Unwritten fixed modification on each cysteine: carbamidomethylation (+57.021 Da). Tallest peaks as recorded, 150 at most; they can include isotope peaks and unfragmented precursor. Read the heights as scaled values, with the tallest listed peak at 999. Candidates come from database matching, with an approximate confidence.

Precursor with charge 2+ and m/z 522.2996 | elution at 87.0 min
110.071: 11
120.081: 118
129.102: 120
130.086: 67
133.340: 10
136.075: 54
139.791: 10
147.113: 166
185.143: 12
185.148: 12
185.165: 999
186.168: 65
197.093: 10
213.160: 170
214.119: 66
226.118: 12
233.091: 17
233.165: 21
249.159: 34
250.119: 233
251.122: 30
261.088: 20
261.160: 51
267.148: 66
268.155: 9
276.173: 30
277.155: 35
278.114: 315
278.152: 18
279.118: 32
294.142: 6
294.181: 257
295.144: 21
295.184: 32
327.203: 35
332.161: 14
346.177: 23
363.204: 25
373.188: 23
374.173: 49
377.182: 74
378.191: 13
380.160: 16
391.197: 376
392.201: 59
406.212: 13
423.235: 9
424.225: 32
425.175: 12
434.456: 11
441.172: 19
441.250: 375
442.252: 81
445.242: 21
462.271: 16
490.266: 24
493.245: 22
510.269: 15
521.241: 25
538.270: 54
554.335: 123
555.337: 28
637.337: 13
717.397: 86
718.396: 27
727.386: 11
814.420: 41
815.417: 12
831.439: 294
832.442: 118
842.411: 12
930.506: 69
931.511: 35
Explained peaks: 147.113 y_1 | 294.181 y_2 | 441.250 y_3 | 554.335 y_4 | 717.397 y_5 | 831.439 y_6 | 930.506 y_7 | 213.160 b_2 | 327.203 b_3 | 490.266 b_4 | 129.102 y_1-H2O | 130.086 y_1-NH3 | 276.173 y_2-H2O | 277.155 y_2-NH3 | 424.225 y_3-NH3 | 814.420 y_6-NH3 | 185.165 a_2 | 462.271 a_4 | 214.119 VN internal | 233.165 IF-CO internal | 250.119 NY-CO internal | 261.160 IF internal | 267.148 FF-CO internal | 278.114 NY internal | 295.144 FF internal | 377.182 VNY internal | 391.197 NYI internal | 538.270 NYIF internal | 120.081 imm(F) | 136.075 imm(Y) | 186.168 a_2 M+1 | 251.122 NY-CO internal M+1 | 268.155 FF-CO internal M+1 | 279.118 NY internal M+1 | 295.184 y_2 M+1 | 392.201 NYI internal M+1 | 442.252 y_3 M+1 | 555.337 y_4 M+1 | 718.396 y_5 M+1 | 815.417 y_6-NH3 M+1 | 832.442 y_6 M+1 | 931.511 y_7 M+1
First choice: LVNYIFFK - 99%
Modifications: none; Molecular formula: C54H78N10O11; Theoretical neutral mass: 1042.5852 Da; Error: -0.5 ppm; Explained intensity: 91%; Bond coverage: 7 of 7; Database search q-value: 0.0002; Observed mass: 1042.585 Da; Order not shown by the fragments: none

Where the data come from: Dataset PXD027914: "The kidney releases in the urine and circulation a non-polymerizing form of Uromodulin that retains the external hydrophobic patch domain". The sample originates from Homo sapiens. Sample conditions: material: urine; method: Orbitrap Exploris 480, FAIMS 3 compensation voltages, 180 min gradient. Proteins were proteolysed with trypsin. The data were collected using HCD fragmentation.